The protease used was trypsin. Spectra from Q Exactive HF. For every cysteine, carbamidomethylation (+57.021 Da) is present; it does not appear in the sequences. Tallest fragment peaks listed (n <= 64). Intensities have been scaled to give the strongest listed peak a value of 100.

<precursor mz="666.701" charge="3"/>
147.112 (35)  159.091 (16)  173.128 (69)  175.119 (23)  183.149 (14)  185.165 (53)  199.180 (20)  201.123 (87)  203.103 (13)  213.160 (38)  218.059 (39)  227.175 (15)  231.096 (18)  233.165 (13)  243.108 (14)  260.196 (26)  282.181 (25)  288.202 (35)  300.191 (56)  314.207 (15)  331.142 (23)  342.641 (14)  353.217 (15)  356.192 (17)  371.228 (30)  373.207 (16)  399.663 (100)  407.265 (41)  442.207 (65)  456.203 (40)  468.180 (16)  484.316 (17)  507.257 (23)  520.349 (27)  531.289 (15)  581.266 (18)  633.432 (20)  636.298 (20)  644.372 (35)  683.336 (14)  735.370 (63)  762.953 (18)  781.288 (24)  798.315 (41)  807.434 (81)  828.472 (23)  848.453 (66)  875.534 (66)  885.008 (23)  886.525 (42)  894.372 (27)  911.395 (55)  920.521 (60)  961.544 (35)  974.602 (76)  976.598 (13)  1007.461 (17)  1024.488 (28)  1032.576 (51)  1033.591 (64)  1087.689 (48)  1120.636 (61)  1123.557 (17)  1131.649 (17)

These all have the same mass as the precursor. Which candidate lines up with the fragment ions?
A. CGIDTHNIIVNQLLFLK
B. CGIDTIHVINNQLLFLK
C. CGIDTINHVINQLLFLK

Chosen: A (CGIDTHNIIVNQLLFLK).

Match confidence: 99%
Peaks accounted for: 399.663 [b7++], 974.602 [y8], 875.534 [y7], 911.395 [b8], 1087.689 [y9], 798.315 [b7], 407.265 [y3], 456.203 [b8++], 218.059 [b2], 147.112 [y1], 1024.488 [b9], 520.349 [y4], 894.372 [b8-NH3], 260.196 [y2], 781.288 [b7-NH3], 331.142 [b3], 633.432 [y5], 1007.461 [b9-NH3], 356.192 [internal NQL], 1123.557 [b10], 468.180 [internal DTHN], 342.641 [b6++], 683.336 [b12++]
Probable co-eluting peptide: SLVALLVETQMK, charge 2, m/z 666.38; its peaks: 201.123 [b2], 300.191 [b3], 371.228 [b4], 507.257 [y4], 636.298 [y5], 735.370 [y6], 848.453 [y7], 1032.576 [y9], 1131.649 [y10]